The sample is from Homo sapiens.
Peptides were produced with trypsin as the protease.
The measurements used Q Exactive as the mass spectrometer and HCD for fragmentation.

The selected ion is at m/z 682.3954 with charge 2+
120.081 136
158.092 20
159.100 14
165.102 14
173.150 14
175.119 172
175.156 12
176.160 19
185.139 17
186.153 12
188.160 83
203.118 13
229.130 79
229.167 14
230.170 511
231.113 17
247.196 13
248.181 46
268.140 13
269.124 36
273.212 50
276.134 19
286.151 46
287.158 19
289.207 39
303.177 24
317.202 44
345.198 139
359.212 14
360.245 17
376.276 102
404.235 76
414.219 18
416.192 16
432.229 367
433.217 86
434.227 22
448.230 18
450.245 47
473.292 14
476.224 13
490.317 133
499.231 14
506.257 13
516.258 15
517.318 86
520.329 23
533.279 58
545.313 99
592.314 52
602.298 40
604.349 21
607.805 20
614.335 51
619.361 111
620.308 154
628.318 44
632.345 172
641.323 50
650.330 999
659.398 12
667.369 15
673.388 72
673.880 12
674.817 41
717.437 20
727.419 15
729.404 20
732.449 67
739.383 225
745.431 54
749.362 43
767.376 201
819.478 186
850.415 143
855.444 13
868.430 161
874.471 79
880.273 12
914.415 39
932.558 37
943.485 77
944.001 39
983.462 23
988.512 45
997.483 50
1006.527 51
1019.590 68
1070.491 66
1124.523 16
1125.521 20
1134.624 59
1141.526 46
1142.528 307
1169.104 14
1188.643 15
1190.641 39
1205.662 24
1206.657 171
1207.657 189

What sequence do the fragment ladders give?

The precursor has m/z 682.3954 and charge 2+, which gives a neutral mass of 1362.776 Da.

y-ion series, C-terminus onward, starting at 19.018 (water plus a proton):
y1 376.276: +357.258 = K(+229.16)
y2 490.317: +114.041 = N
y3 619.361: +129.044 = E
y4 732.449: +113.088 = L/I
y5 819.478: +87.029 = S
y6 932.558: +113.080 = L/I
y7 1019.590: +87.032 = S
Delta mass, final y ion to intact peptide (MH+): 344.19 = D with the terminal +229.16

Series: b; read from: N-terminus; start: a proton (1.007):
b1 345.198: +344.191 = D with the terminal +229.16
b2 432.229: +87.031 = S
b3 545.313: +113.084 = L/I
b4 632.345: +87.032 = S
b5 745.431: +113.086 = L/I
b6 874.471: +129.040 = E
b7 988.512: +114.041 = N
From the final b ion to the full peptide (MH+, water subtracted): 357.26 = K(+229.16)

The peptide comes out as [TMT6plex]-DSISIENK[TMT6plex], calculated mass 1362.776 Da. These steps cannot tell L from I.

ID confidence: 99%
Fragment assignments: {"cleaved tag": 230.170, "a1": 317.202, "b1": 345.198, "y1": 376.276, "a2": 404.235, "b2-18": 414.219, "b2": 432.229, "y2-17": 473.292, "y2": 490.317, "a3": 517.318, "b3": 545.313, "a4": 604.349, "b4-18": 614.335, "y3": 619.361, "b4": 632.345, "precursor-18^2+": 673.388, "precursor-17^2+": 673.880, "a5": 717.437, "b5-18": 727.419, "y4": 732.449, "b5": 745.431, "y5": 819.478, "b6": 874.471, "y6": 932.558, "b7": 988.512, "y7": 1019.590}